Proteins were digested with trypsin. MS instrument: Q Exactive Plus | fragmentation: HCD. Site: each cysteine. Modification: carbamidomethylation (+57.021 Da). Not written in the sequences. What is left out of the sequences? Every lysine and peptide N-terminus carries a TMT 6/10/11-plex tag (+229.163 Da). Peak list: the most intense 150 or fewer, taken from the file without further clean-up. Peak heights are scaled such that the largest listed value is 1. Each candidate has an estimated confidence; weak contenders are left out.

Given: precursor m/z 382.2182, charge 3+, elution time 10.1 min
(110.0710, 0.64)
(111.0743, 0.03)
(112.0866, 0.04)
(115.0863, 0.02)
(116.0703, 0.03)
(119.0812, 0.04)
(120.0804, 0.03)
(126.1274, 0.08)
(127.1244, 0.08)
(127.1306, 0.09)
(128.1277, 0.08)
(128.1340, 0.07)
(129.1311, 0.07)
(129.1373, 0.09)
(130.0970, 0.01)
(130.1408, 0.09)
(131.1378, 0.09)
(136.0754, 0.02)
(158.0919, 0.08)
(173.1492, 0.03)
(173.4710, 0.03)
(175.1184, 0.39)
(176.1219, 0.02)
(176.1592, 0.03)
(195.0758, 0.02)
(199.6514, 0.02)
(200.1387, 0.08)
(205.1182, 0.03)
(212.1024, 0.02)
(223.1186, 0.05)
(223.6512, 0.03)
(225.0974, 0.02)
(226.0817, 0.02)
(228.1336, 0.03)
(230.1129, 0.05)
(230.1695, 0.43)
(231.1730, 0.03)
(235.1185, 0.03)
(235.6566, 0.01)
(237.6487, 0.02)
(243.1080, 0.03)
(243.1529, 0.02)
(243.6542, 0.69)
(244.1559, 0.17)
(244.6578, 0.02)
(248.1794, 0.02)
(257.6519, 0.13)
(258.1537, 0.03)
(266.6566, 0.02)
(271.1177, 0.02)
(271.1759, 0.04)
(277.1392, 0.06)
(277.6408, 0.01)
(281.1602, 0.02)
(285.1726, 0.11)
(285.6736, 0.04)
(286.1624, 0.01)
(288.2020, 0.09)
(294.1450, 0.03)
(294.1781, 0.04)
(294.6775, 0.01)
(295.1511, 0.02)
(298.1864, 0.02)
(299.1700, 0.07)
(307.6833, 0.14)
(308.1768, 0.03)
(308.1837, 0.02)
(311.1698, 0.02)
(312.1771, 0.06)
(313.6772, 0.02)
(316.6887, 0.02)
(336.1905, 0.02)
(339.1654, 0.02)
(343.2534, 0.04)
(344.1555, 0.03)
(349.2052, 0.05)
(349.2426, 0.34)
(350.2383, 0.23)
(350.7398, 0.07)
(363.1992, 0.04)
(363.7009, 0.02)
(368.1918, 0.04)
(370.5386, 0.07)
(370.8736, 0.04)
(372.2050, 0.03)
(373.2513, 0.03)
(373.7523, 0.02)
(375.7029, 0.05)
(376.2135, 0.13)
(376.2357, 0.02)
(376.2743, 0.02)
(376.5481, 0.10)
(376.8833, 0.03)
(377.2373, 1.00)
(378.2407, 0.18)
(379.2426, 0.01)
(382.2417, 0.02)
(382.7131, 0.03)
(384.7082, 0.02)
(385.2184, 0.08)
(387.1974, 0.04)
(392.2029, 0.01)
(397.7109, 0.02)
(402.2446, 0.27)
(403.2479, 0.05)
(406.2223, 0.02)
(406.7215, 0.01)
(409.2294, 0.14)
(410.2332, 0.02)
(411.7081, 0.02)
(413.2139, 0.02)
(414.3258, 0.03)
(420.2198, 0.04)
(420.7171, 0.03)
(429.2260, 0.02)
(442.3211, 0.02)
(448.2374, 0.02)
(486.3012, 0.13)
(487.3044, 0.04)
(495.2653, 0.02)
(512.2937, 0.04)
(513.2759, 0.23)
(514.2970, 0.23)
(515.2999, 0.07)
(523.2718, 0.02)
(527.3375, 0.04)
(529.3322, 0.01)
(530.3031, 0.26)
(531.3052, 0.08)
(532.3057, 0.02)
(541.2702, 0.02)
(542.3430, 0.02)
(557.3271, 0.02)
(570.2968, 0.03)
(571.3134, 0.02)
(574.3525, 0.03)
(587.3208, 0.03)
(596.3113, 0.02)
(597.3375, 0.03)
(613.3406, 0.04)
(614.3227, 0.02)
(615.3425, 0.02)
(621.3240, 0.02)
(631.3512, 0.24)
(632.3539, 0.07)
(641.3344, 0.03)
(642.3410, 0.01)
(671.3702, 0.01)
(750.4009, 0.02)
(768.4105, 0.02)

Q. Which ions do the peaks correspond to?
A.
175.1184,y1 +R
288.2020,y2 +I
402.2446,y3 +N
530.3031,y4 +Q
631.3512,y5 +T
768.4105,y6 +H
384.7082,y6 2+
377.2373,b1 +F
514.2970,b2 +H
257.6519,b2 2+
615.3425,b3 +T
308.1768,b3 2+
372.2050,b4 2+ +Q
429.2260,b5 2+ +N
158.0919,y1-NH3
271.1759,y2-NH3
385.2184,y3-NH3
512.2937,y4-H2O
513.2759,y4-NH3
613.3406,y5-H2O
614.3227,y5-NH3
750.4009,y6-H2O
375.7029,y6-H2O 2+
597.3375,b3-H2O
299.1700,b3-H2O 2+
363.1992,b4-H2O 2+
420.2198,b5-H2O 2+
349.2426,a1
486.3012,a2
376.2135,precursor-H2O 3+
200.1387,int(NI-CO)
212.1024,int(TQ-H2O)
228.1336,int(NI)
230.1129,int(TQ)
243.1080,int(QN)
344.1555,int(TQN)
110.0710,imm. H
112.0866,imm. R-NH3
120.0804,imm. F
230.1695,whole tag
126.1274,reporter
127.1244,reporter
127.1306,reporter
128.1277,reporter
128.1340,reporter
129.1311,reporter
129.1373,reporter
130.1408,reporter
131.1378,reporter
111.0743,imm. H M+1
176.1219,y1 M+1
231.1730,whole tag M+1
258.1537,b2 2+ M+1
363.7009,b4-H2O 2+ M+1
376.5481,precursor-H2O 3+ M+1
376.8833,precursor-H2O 3+ M+2
378.2407,b1 M+1
379.2426,b1 M+2
403.2479,y3 M+1
487.3044,a2 M+1
515.2999,b2 M+1
531.3052,y4 M+1
532.3057,y4 M+2
632.3539,y5 M+1

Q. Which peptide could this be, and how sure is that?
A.
1. FHTQNIR, 0.99

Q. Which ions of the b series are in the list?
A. b1, b2, b3, b4 and b5.

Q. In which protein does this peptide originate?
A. alpha-1,2-Mannosidase (CTHT_0054060, G0SBM0, Chaetomium thermophilum), residues 481 to 487.